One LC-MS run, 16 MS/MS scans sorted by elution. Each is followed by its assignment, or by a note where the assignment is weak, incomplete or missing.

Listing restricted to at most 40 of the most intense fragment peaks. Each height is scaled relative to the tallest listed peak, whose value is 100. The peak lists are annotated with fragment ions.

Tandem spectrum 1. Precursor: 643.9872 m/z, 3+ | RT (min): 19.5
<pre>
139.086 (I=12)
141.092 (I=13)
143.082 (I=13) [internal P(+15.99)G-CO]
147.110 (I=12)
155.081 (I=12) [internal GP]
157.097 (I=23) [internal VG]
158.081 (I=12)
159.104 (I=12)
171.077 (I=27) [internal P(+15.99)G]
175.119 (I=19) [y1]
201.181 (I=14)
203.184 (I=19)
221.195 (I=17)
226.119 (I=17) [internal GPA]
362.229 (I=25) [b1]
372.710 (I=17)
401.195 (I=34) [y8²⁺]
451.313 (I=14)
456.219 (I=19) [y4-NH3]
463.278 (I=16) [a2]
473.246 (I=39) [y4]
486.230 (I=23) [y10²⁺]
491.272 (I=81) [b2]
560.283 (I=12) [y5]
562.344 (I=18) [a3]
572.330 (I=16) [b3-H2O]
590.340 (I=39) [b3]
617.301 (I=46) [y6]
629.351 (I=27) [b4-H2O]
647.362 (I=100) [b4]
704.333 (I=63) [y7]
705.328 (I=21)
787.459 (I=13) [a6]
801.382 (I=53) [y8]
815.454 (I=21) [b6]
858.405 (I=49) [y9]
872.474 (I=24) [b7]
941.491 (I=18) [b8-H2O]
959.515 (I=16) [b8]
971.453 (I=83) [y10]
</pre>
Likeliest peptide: (+304.21)-GEVGPAGSP(+15.99)GPSGSP(+15.99)GQR, more likely than not, 75%
Neutral mass: 1928.940 Da

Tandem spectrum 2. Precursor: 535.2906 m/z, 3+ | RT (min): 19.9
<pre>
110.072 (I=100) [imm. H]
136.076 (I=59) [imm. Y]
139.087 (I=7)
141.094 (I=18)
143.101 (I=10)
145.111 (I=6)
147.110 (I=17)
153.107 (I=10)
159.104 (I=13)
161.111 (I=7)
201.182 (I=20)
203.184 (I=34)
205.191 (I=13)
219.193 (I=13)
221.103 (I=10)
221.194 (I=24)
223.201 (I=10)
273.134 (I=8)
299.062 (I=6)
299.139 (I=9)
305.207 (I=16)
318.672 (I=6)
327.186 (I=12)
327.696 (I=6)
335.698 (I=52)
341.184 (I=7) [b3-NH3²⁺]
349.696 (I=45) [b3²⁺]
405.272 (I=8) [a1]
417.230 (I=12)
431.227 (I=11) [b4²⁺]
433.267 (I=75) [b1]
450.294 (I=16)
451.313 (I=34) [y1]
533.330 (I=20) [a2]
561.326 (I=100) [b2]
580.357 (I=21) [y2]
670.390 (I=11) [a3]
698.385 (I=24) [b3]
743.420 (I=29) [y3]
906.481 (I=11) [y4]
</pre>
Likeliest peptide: (+304.21)-QQHYYEK(+304.21), almost certain, 99%
Chemical formula: C59[13C]14H110N18[15N]2O20; Precursor mass error: -7.2 ppm; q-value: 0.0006; Neutral mass: 1602.850 Da

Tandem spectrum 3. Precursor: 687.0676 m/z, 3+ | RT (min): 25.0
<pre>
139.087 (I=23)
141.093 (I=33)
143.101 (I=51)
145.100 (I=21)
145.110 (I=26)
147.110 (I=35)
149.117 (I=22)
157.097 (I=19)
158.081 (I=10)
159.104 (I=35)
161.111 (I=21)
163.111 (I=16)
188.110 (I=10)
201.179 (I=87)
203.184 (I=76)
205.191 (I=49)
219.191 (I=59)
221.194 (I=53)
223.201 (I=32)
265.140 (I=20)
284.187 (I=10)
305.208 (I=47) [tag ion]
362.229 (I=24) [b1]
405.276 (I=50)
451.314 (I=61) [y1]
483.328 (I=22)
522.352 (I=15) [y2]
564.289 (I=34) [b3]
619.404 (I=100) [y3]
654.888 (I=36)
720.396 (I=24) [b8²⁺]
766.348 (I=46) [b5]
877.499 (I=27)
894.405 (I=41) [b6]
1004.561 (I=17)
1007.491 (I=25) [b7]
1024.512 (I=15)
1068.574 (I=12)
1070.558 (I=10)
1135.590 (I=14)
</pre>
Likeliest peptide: (+304.21)-GSDSDQLK(+304.21)PAK(+304.21) as its M+1 isotope, almost certain, 99%
Chemical formula: C68[13C]21H152N23[15N]3O28; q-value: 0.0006; Neutral mass: 2058.181 Da (M+1 peak)

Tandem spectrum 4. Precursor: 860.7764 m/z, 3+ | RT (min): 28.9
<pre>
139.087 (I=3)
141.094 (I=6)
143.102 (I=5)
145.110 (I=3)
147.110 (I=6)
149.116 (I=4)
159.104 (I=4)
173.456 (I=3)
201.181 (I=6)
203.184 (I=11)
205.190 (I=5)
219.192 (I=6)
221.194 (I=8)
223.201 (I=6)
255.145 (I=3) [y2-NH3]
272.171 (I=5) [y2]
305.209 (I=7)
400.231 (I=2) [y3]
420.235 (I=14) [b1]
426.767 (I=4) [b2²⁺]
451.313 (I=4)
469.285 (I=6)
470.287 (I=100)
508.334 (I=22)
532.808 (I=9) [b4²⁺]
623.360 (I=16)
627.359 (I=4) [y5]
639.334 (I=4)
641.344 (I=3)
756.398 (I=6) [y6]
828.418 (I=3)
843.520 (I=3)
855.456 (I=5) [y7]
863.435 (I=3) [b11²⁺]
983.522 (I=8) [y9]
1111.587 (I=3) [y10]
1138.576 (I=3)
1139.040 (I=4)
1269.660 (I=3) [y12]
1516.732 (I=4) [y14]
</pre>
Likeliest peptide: (+304.21)-DK(+304.21)PDSC(+57.02)GTQGAVEQVQPR, almost certain, 99%
Chemical formula: C93[13C]14H178N32[15N]2O37S; Precursor mass error: -5.8 ppm; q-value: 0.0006; Neutral mass: 2579.307 Da

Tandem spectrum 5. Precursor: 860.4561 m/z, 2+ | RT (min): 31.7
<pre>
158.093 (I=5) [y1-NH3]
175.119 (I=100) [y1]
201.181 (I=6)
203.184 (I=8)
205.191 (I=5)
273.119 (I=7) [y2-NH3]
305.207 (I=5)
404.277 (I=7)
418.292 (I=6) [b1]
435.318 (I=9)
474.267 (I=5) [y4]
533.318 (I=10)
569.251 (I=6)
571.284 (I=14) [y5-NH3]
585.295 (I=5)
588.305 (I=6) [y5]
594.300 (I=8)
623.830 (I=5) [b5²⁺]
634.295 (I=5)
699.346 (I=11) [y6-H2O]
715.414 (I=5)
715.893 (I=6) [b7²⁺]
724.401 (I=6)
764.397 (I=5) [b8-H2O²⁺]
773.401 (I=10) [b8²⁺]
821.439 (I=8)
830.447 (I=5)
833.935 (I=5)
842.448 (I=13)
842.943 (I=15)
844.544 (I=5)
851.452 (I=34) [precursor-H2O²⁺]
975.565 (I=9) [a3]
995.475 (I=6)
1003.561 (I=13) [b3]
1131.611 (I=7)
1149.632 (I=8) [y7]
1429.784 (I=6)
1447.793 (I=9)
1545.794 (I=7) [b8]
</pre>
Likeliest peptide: (+304.21)-LDK(+304.21)ENALDR plus a calcium ion in place of two protons (+37.947 Da), site not determined, more likely than not, 75%; else (+304.21)-LDK(+304.21)ENAIDR, carrying a calcium ion in place of two protons (+37.947 Da) at an undetermined site, less likely, 15%
Neutral mass: 1718.898 Da

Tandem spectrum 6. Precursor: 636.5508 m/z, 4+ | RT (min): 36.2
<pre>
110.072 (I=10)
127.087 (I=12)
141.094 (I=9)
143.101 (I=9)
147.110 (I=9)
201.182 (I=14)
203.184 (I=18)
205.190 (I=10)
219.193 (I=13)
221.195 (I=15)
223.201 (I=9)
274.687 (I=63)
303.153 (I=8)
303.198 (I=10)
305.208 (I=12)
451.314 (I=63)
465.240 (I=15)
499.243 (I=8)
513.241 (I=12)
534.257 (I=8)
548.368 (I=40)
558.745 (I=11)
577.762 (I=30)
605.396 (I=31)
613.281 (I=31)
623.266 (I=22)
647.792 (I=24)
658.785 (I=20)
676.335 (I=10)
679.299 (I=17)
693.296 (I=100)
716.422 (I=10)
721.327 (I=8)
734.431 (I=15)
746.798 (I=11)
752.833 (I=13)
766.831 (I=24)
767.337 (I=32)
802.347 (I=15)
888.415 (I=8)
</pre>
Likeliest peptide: unidentified
Neutral mass: 2542.174 Da

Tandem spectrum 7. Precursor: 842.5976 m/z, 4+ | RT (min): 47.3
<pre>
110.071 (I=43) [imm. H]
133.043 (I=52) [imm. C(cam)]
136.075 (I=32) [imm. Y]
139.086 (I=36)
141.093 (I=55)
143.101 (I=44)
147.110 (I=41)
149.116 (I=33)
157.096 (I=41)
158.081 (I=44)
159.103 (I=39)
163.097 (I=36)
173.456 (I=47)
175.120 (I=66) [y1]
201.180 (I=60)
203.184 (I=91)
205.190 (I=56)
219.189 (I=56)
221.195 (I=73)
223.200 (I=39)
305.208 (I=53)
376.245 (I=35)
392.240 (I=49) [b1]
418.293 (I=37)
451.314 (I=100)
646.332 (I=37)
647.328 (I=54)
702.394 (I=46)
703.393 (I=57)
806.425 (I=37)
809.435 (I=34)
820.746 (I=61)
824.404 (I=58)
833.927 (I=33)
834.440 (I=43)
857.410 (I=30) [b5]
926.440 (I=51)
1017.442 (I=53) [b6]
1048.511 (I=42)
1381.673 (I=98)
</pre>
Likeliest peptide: (+304.21)-SFSC(+57.02)AC(+57.02)LPGYAGDGHQC(+57.02)ADVDEC(+57.02)SENR as its M+1 isotope, about even, 50%; else (+304.21)-SFSC(+57.02)AC(+57.02)LPGYAGDGHQC(+57.02)ADVDEC(+57.02)SEN(+0.98)R, less likely, 10%
Neutral mass: 3366.361 Da (M+1 peak)

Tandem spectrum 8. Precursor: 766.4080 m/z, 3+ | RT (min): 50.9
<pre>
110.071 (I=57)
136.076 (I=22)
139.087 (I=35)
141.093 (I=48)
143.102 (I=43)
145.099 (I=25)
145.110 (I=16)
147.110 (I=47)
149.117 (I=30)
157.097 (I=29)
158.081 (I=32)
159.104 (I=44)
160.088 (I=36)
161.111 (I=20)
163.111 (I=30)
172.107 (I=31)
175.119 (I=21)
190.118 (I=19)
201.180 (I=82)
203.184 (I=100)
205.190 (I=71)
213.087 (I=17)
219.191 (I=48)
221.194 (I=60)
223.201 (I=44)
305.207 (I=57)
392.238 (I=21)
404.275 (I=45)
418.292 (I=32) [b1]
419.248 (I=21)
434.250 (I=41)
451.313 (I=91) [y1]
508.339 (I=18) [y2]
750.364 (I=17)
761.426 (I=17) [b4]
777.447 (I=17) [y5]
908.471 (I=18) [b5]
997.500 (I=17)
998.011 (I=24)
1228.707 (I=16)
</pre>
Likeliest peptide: (+304.21)-LDVEM(+15.99)PDVAVEGPDGK(+304.21) as its M+2 isotope, about even, 50%
Neutral mass: 2296.202 Da (M+2 peak)

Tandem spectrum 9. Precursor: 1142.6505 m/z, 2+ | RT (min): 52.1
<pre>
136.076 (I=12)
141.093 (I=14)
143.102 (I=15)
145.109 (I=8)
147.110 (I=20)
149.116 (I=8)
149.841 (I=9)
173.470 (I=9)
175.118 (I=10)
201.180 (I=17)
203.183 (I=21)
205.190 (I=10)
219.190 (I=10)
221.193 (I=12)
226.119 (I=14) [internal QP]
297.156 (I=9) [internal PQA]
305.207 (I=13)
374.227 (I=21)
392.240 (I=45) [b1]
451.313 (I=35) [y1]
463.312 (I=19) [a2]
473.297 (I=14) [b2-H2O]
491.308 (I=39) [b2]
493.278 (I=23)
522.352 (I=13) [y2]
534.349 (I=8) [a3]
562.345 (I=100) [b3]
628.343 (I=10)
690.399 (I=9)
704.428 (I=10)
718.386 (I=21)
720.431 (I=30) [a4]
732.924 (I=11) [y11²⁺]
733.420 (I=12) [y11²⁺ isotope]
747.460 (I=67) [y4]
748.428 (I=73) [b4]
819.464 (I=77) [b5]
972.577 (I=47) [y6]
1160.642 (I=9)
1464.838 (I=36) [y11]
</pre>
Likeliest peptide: (+304.21)-SVAWAPPLGQPQPQAK(+304.21) as its M+1 isotope, almost certain, 99%
Chemical formula: C91[13C]14H167N27[15N]2O27; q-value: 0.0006; Neutral mass: 2283.286 Da (M+1 peak)

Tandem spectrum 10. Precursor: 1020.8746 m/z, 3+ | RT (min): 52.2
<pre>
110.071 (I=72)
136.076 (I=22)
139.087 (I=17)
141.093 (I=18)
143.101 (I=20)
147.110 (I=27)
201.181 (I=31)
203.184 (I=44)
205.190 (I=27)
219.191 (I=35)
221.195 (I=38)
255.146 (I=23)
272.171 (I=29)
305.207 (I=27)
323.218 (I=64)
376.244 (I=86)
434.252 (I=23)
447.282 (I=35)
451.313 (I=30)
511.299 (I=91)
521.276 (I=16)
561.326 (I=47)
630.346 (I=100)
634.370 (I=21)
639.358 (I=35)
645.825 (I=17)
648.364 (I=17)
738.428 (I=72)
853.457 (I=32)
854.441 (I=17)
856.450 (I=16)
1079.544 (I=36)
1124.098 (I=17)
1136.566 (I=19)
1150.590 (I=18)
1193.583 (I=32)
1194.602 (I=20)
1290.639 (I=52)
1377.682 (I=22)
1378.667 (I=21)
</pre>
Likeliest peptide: unidentified
Neutral mass: 3059.602 Da

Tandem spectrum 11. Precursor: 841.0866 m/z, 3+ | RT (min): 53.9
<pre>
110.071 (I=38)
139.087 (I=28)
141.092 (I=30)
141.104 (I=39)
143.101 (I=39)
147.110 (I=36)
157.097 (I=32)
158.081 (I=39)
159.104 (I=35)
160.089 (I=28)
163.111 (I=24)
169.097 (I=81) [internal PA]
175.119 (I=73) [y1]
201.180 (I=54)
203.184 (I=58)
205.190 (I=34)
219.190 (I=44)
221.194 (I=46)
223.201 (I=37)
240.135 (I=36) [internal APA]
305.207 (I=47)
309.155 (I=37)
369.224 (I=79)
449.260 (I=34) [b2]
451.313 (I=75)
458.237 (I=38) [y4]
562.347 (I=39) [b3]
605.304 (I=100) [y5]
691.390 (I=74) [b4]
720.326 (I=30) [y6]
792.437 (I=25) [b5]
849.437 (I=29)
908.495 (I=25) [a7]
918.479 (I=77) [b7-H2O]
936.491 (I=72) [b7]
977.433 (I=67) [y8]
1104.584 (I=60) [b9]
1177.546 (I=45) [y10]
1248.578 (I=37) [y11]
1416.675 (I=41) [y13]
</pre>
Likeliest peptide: (+304.21)-GSLETGSPAPAASIQEDFGPER as its M+1 isotope, almost certain, 99%
Chemical formula: C101[13C]7H170N29[15N]O39; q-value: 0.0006; Neutral mass: 2520.238 Da (M+1 peak)

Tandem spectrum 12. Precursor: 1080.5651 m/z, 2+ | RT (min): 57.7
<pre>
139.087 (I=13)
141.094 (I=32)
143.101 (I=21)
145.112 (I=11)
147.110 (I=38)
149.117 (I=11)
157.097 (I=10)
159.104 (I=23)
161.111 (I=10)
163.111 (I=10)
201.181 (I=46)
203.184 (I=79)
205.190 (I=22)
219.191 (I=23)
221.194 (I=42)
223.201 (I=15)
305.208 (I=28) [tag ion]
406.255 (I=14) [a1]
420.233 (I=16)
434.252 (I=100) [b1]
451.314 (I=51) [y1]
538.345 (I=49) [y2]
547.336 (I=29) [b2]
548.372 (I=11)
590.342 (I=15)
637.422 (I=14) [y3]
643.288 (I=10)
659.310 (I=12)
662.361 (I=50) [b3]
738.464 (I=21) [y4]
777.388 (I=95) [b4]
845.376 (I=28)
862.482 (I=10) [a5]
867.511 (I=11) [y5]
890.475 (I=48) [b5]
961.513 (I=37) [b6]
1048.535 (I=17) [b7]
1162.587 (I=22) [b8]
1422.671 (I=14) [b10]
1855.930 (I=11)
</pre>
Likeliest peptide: (+304.21)-EIDDLASNMETVSK(+304.21), almost certain, 99%
Chemical formula: C77[13C]14H154N22[15N]2O33S; Precursor mass error: -3.9 ppm; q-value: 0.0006; Neutral mass: 2159.116 Da

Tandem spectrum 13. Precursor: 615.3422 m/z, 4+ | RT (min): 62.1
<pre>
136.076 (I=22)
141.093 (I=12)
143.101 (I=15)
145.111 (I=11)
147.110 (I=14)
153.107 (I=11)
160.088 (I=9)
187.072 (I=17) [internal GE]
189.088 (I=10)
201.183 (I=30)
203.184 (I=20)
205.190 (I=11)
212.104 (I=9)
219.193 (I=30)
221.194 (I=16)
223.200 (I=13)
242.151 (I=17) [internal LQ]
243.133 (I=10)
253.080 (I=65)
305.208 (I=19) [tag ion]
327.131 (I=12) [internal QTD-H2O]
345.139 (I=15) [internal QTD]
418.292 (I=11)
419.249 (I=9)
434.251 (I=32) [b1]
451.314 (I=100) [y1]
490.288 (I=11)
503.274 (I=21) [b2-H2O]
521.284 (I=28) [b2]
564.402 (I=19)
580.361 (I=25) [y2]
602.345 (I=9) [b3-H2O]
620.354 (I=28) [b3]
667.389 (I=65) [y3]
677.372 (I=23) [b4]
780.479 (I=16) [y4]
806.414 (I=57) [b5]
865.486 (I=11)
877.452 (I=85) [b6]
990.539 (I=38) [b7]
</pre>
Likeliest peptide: (+304.21)-ESVGEAILQTDQTLSEK(+304.21) as its M+2 isotope, almost certain, 98%
Chemical formula: C91[13C]14H178N26[15N]2O38; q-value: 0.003; Neutral mass: 2457.340 Da (M+2 peak)

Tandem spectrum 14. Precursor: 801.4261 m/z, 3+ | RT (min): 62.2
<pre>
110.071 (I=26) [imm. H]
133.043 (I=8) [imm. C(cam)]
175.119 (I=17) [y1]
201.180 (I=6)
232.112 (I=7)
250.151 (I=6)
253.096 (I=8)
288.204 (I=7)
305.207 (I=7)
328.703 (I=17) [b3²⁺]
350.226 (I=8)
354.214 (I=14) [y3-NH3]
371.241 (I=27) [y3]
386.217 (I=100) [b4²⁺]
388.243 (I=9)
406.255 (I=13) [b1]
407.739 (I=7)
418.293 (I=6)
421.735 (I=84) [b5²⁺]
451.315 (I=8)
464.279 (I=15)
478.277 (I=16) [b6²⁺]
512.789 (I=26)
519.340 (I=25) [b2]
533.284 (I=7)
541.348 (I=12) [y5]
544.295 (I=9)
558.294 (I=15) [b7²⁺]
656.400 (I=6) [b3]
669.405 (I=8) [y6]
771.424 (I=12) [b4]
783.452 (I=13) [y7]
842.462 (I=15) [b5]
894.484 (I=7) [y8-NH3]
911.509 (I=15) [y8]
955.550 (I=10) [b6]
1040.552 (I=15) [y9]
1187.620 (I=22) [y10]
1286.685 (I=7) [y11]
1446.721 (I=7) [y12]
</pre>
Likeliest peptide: (+304.21)-TLHDAIC(+57.02)VFEQNQGLPVR as its M+1 isotope, almost certain, 99%
Chemical formula: C98[13C]7H169N30[15N]O31S; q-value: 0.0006; Neutral mass: 2401.256 Da (M+1 peak)

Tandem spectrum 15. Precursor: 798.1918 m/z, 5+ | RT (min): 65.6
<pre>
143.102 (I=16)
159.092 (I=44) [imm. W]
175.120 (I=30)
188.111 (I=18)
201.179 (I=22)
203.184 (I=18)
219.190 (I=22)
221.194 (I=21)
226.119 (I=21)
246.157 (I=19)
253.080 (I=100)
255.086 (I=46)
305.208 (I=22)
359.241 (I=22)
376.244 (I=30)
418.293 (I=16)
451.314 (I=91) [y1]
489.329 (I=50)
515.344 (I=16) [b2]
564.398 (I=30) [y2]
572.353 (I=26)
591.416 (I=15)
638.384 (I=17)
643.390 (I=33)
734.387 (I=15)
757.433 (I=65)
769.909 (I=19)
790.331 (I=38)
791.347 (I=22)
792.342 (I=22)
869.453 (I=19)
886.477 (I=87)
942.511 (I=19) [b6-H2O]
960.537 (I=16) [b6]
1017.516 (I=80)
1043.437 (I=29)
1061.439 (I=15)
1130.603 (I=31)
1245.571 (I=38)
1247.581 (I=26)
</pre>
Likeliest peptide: (+304.21)-PLTDQTVAESQEAVFEC(+57.02)EVANPDSEGEWLK(+304.21), about even, 60%
Neutral mass: 3985.923 Da

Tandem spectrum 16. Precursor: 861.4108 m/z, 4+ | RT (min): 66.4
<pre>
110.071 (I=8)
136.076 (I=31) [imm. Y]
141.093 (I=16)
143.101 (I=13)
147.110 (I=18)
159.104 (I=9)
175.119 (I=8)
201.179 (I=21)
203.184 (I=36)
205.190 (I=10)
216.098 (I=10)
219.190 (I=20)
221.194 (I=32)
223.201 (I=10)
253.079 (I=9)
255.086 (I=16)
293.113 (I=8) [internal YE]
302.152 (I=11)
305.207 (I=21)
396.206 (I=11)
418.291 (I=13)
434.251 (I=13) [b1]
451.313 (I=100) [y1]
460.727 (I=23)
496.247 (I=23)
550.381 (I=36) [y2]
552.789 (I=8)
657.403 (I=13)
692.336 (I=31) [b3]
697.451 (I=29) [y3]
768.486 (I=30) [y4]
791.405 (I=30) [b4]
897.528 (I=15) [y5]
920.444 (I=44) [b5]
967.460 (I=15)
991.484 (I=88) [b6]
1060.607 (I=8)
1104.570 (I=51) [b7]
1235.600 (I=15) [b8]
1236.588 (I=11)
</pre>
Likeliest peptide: (+304.21)-EEEVEALMAGQEDSN(+0.98)GC(+57.02)INYEAFVK(+304.21) as its M+1 isotope, more likely than not, 65%; else (+304.21)-EEEVEALMAGQEDSNGC(+57.02)INYEAFVK(+304.21) as its M+2 isotope, less likely, 10%; else (+304.21)-EEEVEALMAGQEDSNGC(+57.02)IN(+0.98)YEAFVK(+304.21) as its M+1 isotope, less likely, 10%
Neutral mass: 3441.614 Da (M+1 peak)

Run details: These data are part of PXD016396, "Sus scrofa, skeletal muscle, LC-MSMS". The sample was sourced from Sus scrofa domesticus. Sample conditions: run type: fraction series; strain: Duroc x Landrace x Large White crossbred; material: longissimus dorsi skeletal muscle; multiplexed diets: control (1.31% lysine), lysine deficiency (0.83% lysine), lysine rescue, pooled reference; fraction: 8. Protease used: trypsin. Mass spectrometer: Orbitrap Fusion. Fragmentation method: HCD.